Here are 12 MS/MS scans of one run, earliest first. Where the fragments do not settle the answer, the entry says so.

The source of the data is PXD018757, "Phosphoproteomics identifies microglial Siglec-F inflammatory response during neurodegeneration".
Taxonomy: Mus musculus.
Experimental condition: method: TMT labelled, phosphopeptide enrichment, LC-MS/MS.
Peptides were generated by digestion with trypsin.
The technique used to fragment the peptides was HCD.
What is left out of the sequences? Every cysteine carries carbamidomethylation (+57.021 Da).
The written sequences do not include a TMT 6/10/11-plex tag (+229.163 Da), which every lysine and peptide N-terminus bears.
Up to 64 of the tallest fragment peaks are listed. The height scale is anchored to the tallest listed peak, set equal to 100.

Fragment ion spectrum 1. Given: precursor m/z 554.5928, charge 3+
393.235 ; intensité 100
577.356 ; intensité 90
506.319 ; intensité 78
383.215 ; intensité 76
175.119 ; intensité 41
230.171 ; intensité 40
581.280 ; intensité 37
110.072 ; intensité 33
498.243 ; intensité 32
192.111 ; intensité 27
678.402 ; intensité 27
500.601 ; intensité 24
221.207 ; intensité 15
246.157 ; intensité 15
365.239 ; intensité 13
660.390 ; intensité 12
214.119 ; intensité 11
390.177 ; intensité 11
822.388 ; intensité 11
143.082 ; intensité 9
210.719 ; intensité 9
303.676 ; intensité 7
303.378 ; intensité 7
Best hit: YLATAS(ph)TM(ox)DHAR (prob. 0.70); alternatively YLATAST(ph)M(ox)DHAR (prob. 0.25)
Annotated peaks, assuming the first:
- 175.119: y_1
- 246.157: y_2
- 383.215: y_3
- 192.111: y_3^2
- 498.243: y_4
- 393.235: b_1
- 506.319: b_2
- 577.356: b_3
- 678.402: b_4
- 581.280: y_5-CH4SO
- 660.390: b_4-H2O
- 365.239: a_1
- 110.072: Imm-H
- 230.171: cleaved tag

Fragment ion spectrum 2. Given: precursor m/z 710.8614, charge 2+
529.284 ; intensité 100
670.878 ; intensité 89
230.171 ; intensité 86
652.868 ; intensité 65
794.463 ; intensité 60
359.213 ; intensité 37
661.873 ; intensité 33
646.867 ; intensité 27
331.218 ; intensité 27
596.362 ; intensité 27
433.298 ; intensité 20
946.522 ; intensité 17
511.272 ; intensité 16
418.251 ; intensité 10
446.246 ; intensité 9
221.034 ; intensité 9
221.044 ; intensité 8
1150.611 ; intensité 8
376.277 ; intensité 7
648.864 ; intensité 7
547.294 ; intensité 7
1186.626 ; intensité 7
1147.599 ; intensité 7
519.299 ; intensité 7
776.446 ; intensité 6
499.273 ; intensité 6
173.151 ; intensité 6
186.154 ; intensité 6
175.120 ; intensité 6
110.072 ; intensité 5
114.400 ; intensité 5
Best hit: EST(ph)PTYGK (prob. 0.95)
Annotated peaks:
- 376.277: y_1
- 433.298: y_2
- 596.362: y_3
- 794.463: y_5
- 359.213: b_1
- 446.246: b_2
- 776.446: y_5-H2O
- 529.284: b_3-H3PO4
- 331.218: a_1
- 418.251: a_2
- 661.873: p-H3PO4^2
- 230.171: cleaved tag

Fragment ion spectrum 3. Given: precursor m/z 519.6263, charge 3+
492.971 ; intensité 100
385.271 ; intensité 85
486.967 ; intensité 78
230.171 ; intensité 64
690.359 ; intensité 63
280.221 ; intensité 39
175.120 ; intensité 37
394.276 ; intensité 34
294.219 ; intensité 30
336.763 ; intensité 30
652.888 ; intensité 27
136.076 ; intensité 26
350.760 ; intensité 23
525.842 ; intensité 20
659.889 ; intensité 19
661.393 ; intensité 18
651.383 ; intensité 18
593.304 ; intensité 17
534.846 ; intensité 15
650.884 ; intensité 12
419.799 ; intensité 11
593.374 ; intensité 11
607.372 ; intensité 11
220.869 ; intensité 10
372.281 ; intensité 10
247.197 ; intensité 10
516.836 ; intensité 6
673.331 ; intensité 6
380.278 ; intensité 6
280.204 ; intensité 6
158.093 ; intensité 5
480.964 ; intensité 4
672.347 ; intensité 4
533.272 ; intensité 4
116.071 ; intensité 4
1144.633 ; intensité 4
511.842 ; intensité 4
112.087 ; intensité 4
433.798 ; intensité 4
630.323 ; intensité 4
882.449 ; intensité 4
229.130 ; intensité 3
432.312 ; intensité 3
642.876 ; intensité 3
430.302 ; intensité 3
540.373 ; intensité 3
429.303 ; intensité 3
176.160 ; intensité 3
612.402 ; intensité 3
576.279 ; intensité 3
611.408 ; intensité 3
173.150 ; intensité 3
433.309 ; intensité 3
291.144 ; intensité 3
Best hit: KIS(ph)PPSYAR (prob. 0.95)
Annotated peaks:
- 175.120: y_1
- 593.304: y_5
- 690.359: y_6
- 294.219: b_1^2
- 350.760: b_2^2
- 158.093: y_1-NH3
- 229.130: y_2-NH3
- 576.279: y_5-NH3
- 672.347: y_6-H2O
- 673.331: y_6-NH3
- 385.271: b_3-H3PO4^2
- 433.798: b_4-H3PO4^2
- 525.842: b_6-H3PO4^2
- 607.372: b_7-H3PO4^2
- 486.967: p-H3PO4^3
- 112.087: Imm-R-NH3
- 136.076: Imm-Y
- 230.171: cleaved tag

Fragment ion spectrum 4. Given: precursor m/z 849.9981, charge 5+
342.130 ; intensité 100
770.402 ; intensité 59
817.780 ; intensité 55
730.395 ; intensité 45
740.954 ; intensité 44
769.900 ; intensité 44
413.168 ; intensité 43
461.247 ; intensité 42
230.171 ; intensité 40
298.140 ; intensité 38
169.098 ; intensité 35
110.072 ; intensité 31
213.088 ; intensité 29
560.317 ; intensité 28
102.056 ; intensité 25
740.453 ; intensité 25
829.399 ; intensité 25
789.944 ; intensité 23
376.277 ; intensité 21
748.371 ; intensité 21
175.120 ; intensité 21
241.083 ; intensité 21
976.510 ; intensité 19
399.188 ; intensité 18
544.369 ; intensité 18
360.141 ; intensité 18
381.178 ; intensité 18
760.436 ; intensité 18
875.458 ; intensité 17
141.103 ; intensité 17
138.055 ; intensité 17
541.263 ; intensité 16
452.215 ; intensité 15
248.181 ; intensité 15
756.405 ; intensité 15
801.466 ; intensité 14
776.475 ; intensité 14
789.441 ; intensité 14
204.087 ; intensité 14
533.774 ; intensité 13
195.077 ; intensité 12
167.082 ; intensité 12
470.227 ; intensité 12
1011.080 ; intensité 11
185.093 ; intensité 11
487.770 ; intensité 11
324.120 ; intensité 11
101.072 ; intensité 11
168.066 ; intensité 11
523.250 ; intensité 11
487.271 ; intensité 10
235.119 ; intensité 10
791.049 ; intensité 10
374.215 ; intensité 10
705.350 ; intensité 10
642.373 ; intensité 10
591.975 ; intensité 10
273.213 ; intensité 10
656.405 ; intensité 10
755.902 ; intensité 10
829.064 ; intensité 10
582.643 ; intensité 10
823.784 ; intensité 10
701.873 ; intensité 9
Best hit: TGGIGDSRPPSFHPHAS(ph)GGSQENLDNDTETDSLVSAQR (prob. 0.30); alternatively TGGIGDSRPPSFHPHASGGSQENLDNDT(ph)ETDSLVSAQR (prob. 0.30); alternatively TGGIGDSRPPSFHPHASGGS(ph)QENLDNDTETDSLVSAQR (prob. 0.25)
Annotated peaks, assuming the first:
- 175.120: y_1
- 374.215: y_3
- 461.247: y_4
- 560.317: y_5
- 760.436: y_7
- 875.458: y_8
- 976.510: y_9
- 730.395: b_6
- 487.271: b_8^2
- 769.900: b_13^2
- 101.072: Imm-Q
- 102.056: Imm-E
- 110.072: Imm-H
- 230.171: cleaved tag
- 487.770: b_8^2 M+1
- 770.402: b_13^2 M+1

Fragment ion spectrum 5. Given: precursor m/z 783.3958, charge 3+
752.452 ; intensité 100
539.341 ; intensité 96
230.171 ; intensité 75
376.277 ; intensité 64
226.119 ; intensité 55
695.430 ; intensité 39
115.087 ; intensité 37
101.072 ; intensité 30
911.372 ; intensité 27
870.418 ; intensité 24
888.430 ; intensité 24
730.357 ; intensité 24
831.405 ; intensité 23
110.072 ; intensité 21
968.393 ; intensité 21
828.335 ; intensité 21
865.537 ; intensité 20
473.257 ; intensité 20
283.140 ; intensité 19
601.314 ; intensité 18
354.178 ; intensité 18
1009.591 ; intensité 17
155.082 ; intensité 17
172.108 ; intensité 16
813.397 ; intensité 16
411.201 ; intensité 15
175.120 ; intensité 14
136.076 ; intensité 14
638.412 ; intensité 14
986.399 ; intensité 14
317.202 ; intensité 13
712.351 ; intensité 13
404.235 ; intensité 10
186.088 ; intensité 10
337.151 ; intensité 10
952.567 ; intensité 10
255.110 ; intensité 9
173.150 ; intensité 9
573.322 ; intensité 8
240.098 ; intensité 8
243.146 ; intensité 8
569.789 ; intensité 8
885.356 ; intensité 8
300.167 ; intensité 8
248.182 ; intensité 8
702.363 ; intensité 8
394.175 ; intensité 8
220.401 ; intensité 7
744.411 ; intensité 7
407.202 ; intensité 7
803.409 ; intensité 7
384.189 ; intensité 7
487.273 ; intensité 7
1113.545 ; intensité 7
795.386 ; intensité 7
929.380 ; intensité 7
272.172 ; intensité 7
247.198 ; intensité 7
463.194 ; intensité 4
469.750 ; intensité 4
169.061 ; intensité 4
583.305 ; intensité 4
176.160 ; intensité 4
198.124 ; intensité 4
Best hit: SSS(ph)QETGPQQGSLGGVYK (prob. 0.95)
Annotated peaks:
- 376.277: y_1
- 539.341: y_2
- 638.412: y_3
- 695.430: y_4
- 752.452: y_5
- 865.537: y_6
- 952.567: y_7
- 1009.591: y_8
- 317.202: b_1
- 404.235: b_2
- 828.335: b_5
- 929.380: b_6
- 986.399: b_7
- 473.257: b_3-H3PO4
- 601.314: b_4-H3PO4
- 730.357: b_5-H3PO4
- 831.405: b_6-H3PO4
- 911.372: b_6-H2O
- 888.430: b_7-H3PO4
- 968.393: b_7-H2O
- 1113.545: b_9-H3PO4
- 155.082: internal GP
- 186.088: internal QG
- 198.124: internal PQ-CO
- 226.119: internal PQ
- 283.140: internal GPQ
- 354.178: internal PQQ
- 384.189: internal TGPQ
- 411.201: internal GPQQ
- 101.072: Imm-Q
- 136.076: Imm-Y
- 230.171: cleaved tag

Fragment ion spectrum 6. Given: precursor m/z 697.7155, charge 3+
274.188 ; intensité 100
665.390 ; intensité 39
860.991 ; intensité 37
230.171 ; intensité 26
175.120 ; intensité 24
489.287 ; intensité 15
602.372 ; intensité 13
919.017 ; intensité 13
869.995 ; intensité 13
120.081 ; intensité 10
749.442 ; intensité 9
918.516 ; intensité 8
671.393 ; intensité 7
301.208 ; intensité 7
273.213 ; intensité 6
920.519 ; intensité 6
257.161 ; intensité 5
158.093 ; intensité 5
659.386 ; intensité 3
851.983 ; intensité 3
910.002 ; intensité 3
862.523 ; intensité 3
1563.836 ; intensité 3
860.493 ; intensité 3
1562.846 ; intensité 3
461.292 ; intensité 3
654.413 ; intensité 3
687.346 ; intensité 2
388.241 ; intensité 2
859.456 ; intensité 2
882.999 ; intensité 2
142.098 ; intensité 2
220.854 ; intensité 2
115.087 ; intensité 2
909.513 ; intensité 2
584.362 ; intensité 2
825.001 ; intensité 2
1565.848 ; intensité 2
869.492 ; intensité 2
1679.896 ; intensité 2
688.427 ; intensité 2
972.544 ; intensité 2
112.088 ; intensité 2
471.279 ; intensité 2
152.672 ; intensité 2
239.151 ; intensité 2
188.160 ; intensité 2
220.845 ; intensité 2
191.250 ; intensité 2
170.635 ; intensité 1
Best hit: ASTIFLSKS(ph)QTDVR (prob. 0.75); alternatively ASTIFLS(ph)KSQTDVR (prob. 0.15); alternatively ASTIFLSKSQT(ph)DVR (prob. 0.05)
Annotated peaks, assuming the first:
- 175.120: y_1
- 274.188: y_2
- 301.208: b_1
- 388.241: b_2
- 489.287: b_3
- 602.372: b_4
- 749.442: b_5
- 862.523: b_6
- 158.093: y_1-NH3
- 257.161: y_2-NH3
- 687.346: y_6-H3PO4
- 471.279: b_3-H2O
- 584.362: b_4-H2O
- 688.427: b_9-H3PO4^2
- 860.493: b_12-H3PO4^2
- 273.213: a_1
- 461.292: a_3
- 112.088: Imm-R-NH3
- 120.081: Imm-F
- 230.171: cleaved tag

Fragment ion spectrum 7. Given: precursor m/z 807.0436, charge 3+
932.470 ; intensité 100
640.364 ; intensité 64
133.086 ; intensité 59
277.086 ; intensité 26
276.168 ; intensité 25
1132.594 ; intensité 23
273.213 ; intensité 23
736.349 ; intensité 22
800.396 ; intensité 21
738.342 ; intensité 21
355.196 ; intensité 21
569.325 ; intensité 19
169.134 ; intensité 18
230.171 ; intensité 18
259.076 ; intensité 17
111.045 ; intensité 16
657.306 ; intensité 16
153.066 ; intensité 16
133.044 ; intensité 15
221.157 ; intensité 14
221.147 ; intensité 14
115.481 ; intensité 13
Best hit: AQS(ph)AACM(ox)EISLPVTTEETR (prob. 0.90)
Annotated peaks:
- 276.168: y_2
- 736.349: y_6
- 932.470: y_8
- 1132.594: y_10
- 738.342: b_5
- 569.325: b_4-H3PO4
- 640.364: b_5-H3PO4
- 800.396: b_6-H3PO4
- 273.213: a_1
- 259.076: internal M(ox)E-H2O
- 277.086: internal M(ox)E
- 133.044: Imm-C(cam)
- 230.171: cleaved tag

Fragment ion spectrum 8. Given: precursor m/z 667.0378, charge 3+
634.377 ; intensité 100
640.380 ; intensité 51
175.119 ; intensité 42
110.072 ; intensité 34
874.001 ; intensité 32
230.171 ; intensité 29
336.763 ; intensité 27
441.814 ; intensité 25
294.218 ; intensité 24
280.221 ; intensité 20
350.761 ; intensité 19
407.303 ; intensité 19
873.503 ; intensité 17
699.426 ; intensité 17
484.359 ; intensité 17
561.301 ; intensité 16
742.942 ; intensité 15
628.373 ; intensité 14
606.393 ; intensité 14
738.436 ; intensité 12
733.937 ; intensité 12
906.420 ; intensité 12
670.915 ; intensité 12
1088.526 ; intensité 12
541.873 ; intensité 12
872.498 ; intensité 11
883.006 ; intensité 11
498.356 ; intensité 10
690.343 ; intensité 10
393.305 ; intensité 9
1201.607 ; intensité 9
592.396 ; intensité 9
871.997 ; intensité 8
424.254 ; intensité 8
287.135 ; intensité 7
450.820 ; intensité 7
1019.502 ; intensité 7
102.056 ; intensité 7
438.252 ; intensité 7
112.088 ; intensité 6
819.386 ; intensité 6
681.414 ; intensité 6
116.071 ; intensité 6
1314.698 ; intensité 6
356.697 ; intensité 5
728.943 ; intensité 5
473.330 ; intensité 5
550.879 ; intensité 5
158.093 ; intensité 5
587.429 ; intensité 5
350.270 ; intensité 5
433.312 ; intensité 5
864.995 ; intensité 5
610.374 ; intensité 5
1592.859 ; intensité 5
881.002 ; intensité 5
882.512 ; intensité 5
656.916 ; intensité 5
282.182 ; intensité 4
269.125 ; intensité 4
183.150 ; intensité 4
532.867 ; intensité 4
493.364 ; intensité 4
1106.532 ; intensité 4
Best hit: KILS(ph)LSEEGSLER (prob. 0.99)
Annotated peaks:
- 175.119: y_1
- 561.301: y_5
- 690.343: y_6
- 819.386: y_7
- 906.420: y_8
- 1019.502: y_9
- 587.429: b_1
- 294.218: b_1^2
- 350.761: b_2^2
- 407.303: b_3^2
- 158.093: y_1-NH3
- 287.135: y_2-NH3
- 1088.526: y_10-H3PO4
- 1201.607: y_11-H3PO4
- 1314.698: y_12-H3PO4
- 441.814: b_4-H3PO4^2
- 498.356: b_5-H3PO4^2
- 541.873: b_6-H3PO4^2
- 606.393: b_7-H3PO4^2
- 670.915: b_8-H3PO4^2
- 699.426: b_9-H3PO4^2
- 742.942: b_10-H3PO4^2
- 634.377: p-H3PO4^3
- 102.056: Imm-E
- 112.088: Imm-R-NH3
- 230.171: cleaved tag

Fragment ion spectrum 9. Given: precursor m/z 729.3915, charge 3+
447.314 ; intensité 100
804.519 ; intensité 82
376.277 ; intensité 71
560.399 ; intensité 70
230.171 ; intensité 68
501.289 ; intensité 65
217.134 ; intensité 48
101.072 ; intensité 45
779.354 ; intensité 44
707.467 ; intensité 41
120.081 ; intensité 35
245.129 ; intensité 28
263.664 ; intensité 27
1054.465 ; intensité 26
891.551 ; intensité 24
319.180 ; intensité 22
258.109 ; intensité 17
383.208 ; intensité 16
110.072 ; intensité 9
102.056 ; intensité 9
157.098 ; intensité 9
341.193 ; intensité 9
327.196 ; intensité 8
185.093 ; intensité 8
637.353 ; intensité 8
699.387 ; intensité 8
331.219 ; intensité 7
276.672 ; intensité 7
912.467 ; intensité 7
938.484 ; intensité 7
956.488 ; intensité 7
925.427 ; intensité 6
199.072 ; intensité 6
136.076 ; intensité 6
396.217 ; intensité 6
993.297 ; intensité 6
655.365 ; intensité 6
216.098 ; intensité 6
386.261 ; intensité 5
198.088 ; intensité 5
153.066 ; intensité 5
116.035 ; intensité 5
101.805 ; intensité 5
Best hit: TTS(ph)PTQELQSPFLAK (prob. 0.80); alternatively TT(ph)SPTQELQSPFLAK (prob. 0.15)
Annotated peaks, assuming the first:
- 376.277: y_1
- 447.314: y_2
- 560.399: y_3
- 707.467: y_4
- 804.519: y_5
- 891.551: y_6
- 331.219: b_1
- 925.427: b_6
- 1054.465: b_7
- 501.289: b_3-H3PO4
- 699.387: b_5-H3PO4
- 779.354: b_5-H2O
- 956.488: b_7-H3PO4
- 157.098: internal SP-CO
- 185.093: internal SP
- 198.088: internal QS-H2O
- 216.098: internal QS
- 217.134: internal PF-CO
- 245.129: internal PF
- 258.109: internal QE
- 101.072: Imm-Q
- 102.056: Imm-E
- 120.081: Imm-F
- 230.171: cleaved tag

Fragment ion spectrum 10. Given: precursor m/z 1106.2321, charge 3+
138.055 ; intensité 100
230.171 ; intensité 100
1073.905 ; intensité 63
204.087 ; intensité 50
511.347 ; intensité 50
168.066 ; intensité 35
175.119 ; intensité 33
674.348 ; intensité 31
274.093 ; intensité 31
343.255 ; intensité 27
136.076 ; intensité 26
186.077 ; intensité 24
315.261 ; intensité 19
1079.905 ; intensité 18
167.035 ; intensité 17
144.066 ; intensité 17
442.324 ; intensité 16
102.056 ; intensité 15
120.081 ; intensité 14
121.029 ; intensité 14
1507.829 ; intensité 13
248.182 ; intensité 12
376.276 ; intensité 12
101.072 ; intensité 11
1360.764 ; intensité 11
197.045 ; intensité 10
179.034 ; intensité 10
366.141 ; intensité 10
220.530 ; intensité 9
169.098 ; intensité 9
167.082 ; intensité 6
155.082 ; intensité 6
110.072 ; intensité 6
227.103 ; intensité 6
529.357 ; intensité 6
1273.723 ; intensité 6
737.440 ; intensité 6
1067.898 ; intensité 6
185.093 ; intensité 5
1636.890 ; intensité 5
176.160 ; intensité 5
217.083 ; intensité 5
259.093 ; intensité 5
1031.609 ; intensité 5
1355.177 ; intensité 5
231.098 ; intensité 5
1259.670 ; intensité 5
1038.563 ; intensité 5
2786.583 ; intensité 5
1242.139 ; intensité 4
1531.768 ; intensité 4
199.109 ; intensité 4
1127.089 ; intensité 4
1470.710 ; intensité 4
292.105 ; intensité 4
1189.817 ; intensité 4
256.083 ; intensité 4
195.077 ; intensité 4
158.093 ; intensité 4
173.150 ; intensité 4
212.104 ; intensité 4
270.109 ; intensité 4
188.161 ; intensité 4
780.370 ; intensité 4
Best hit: LVS(ph)PETEASEESLQFSLEKPTTAER (prob. 0.85); alternatively LVSPET(ph)EASEESLQFSLEKPTTAER (prob. 0.15)
Annotated peaks, assuming the first:
- 175.119: y_1
- 674.348: y_6
- 1031.609: y_7
- 1273.723: y_9
- 1360.764: y_10
- 1507.829: y_11
- 343.255: b_1
- 442.324: b_2
- 158.093: y_1-NH3
- 511.347: b_3-H3PO4
- 737.440: b_5-H3PO4
- 1038.563: b_8-H3PO4
- 1470.710: b_12-H3PO4
- 315.261: a_1
- 101.072: Imm-Q
- 102.056: Imm-E
- 120.081: Imm-F
- 230.171: cleaved tag

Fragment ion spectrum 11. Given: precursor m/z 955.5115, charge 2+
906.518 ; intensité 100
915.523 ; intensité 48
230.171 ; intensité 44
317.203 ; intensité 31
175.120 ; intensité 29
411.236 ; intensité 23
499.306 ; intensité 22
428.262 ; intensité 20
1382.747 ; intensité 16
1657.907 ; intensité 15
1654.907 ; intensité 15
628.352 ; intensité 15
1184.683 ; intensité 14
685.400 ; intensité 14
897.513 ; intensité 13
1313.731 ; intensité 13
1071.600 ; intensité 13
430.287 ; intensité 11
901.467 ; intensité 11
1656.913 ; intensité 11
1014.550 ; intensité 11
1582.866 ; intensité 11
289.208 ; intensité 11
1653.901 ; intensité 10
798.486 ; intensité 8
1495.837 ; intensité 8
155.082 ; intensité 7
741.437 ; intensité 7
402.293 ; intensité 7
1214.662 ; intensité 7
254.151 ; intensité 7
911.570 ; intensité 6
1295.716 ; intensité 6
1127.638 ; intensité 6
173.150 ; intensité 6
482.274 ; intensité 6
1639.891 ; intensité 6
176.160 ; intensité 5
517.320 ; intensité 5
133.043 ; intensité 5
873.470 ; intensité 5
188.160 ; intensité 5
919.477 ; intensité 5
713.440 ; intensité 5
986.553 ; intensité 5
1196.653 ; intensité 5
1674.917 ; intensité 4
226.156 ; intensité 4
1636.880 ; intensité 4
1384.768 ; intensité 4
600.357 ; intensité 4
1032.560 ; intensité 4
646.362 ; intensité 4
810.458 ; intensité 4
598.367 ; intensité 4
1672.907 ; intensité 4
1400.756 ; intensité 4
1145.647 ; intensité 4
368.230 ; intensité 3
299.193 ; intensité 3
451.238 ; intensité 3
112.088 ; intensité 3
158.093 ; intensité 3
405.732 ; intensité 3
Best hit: SLS(ph)ELCLISVAPGVR (prob. 0.99)
Annotated peaks:
- 175.120: y_1
- 428.262: y_4
- 598.367: y_6
- 685.400: y_7
- 798.486: y_8
- 911.570: y_9
- 1071.600: y_10
- 1184.683: y_11
- 1313.731: y_12
- 317.203: b_1
- 430.287: b_2
- 158.093: y_1-NH3
- 411.236: y_4-NH3
- 482.274: y_5-NH3
- 1295.716: y_12-H2O
- 1382.747: y_13-H3PO4
- 1495.837: y_14-H3PO4
- 628.352: b_4-H3PO4
- 741.437: b_5-H3PO4
- 901.467: b_6-H3PO4
- 1014.550: b_7-H3PO4
- 1127.638: b_8-H3PO4
- 1214.662: b_9-H3PO4
- 1384.768: b_11-H3PO4
- 289.208: a_1
- 402.293: a_2
- 906.518: p-H3PO4^2
- 155.082: internal PG
- 254.151: internal PGV
- 112.088: Imm-R-NH3
- 133.043: Imm-C(cam)
- 230.171: cleaved tag

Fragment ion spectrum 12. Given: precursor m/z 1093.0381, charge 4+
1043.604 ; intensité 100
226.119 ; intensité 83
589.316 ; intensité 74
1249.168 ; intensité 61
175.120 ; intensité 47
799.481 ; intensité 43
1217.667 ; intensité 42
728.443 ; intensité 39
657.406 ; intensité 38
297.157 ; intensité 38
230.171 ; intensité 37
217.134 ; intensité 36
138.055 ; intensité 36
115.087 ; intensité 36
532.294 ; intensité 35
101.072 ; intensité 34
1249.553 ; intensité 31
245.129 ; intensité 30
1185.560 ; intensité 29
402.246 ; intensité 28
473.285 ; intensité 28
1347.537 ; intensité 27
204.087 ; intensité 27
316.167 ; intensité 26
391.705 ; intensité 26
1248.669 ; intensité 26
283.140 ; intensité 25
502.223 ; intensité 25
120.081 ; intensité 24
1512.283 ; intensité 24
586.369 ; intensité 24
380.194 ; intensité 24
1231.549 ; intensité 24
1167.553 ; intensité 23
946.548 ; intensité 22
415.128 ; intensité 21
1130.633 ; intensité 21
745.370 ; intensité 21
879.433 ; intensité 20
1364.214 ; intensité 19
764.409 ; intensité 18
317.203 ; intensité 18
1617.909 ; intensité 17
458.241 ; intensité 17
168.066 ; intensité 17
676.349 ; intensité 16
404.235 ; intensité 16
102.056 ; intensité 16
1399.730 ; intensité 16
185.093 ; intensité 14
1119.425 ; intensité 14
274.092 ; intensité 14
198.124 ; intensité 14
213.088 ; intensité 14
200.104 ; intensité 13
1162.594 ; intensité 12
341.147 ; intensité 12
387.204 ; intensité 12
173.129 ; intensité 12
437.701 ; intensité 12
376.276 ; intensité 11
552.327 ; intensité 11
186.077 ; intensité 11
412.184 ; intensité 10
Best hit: SSQGSS(ph)M(ox)EIDPQATEPGQLRPDDSLTVSSPFAAAIAGAVR (prob. 0.95)
Annotated peaks:
- 175.120: y_1
- 402.246: y_4
- 473.285: y_5
- 586.369: y_6
- 657.406: y_7
- 728.443: y_8
- 799.481: y_9
- 946.548: y_10
- 1043.604: y_11
- 1130.633: y_12
- 1217.667: y_13
- 1617.909: y_17
- 1248.669: y_25^2
- 317.203: b_1
- 404.235: b_2
- 532.294: b_3
- 589.316: b_4
- 676.349: b_5
- 1119.425: b_8
- 1347.537: b_10
- 745.370: b_6-H3PO4
- 1249.553: b_10-H3PO4
- 185.093: internal SP
- 198.124: internal PQ-CO
- 200.104: internal QA
- 213.088: internal DP
- 217.134: internal PF-CO
- 226.119: internal PQ
- 245.129: internal PF
- 283.140: internal PGQ
- 297.157: internal PQA
- 316.167: internal PFA
- 341.147: internal DPQ
- 387.204: internal PFAA
- 412.184: internal DPQA
- 458.241: internal PFAAA
- 552.327: internal PGQLR
- 101.072: Imm-Q
- 102.056: Imm-E
- 120.081: Imm-F
- 230.171: cleaved tag
- 1249.168: y_25^2 M+1